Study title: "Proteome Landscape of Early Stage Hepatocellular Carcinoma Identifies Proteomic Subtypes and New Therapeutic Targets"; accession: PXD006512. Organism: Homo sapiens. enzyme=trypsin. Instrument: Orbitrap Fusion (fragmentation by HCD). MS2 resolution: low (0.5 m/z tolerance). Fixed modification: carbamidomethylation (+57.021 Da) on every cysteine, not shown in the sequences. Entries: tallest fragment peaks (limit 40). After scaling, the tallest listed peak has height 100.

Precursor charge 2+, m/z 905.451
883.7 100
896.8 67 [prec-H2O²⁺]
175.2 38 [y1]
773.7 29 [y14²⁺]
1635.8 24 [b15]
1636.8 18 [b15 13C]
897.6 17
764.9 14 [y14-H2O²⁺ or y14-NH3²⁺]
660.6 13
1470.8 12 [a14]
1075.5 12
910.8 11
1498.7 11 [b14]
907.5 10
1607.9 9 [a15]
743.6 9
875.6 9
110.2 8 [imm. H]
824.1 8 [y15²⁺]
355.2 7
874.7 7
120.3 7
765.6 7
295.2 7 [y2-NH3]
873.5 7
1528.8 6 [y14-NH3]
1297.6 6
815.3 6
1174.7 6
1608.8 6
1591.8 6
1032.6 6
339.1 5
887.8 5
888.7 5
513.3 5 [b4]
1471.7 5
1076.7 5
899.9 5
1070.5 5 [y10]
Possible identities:
#1 YTPEQVAMATVTALHR, carrying a sodium ion in place of a proton (+21.982 Da) at an undetermined site [tentative, 40%]
#2 anything else [tentative, 60%]
Neutral mass: 1808.887 Da